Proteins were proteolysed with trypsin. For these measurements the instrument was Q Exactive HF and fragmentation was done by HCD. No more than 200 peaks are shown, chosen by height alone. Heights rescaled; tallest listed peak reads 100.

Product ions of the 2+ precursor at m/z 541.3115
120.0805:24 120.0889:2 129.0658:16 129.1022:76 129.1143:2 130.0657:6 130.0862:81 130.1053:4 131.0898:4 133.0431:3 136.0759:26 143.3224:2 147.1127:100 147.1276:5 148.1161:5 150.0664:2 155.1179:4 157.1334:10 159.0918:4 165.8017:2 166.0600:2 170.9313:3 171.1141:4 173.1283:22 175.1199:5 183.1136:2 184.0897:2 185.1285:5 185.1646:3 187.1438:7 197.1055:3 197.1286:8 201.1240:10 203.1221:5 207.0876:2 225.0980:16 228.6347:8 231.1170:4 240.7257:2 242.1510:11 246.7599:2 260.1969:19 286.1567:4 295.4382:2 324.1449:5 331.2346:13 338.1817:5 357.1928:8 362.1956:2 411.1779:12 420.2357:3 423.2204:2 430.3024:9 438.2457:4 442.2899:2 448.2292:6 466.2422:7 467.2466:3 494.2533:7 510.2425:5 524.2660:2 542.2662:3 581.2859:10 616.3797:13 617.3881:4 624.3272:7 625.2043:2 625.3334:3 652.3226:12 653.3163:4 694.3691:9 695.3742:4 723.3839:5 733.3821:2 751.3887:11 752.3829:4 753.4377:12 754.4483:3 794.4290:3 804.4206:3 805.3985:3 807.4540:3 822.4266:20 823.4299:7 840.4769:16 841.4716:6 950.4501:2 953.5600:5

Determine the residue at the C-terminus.
It is lysine (K).

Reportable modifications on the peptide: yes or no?
Modifications to report: none.

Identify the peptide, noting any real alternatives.
GALSHWVAIK (99%)

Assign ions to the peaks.
129.0658 (b2), 129.1022 (y1-18), 130.0862 (y1-17), 131.0898 (y1-17 M+1), 147.1127 (y1), 148.1161 (y1 M+1), 157.1334 (int. AL-28), 159.0918 (immonium W), 171.1141 (int. VA), 173.1283 (int. LS-28), 183.1136 (int. LS-18), 185.1285 (int. AL), 197.1055 (int. SH-28), 201.1240 (int. LS), 207.0876 (int. SH-18), 225.0980 (int. SH), 242.1510 (b3), 260.1969 (y2), 286.1567 (int. WV), 324.1449 (int. HW), 331.2346 (y3), 338.1817 (int. LSH), 357.1928 (int. WVA), 411.1779 (int. SHW), 430.3024 (y4), 438.2457 (a5), 448.2292 (b5-18), 466.2422 (b5), 467.2466 (b5 M+1), 494.2533 (int. HWVA), 510.2425 (int. SHWV), 524.2660 (int. LSHW), 616.3797 (y5), 617.3881 (y5 M+1), 624.3272 (a6), 625.3334 (a6 M+1), 652.3226 (b6), 733.3821 (b7-18), 751.3887 (b7), 753.4377 (y6), 794.4290 (a8), 804.4206 (b8-18), 822.4266 (b8), 823.4299 (b8 M+1), 840.4769 (y7), 953.5600 (y8)

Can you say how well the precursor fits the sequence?
Theory gives m/z 541.3113; the error is then +0.4 ppm.

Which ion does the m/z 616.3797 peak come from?
m/z 616.3797 is due to y5, that is, the last 5 residues (WVAIK), charge 1+.

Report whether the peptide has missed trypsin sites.
No missed cleavages.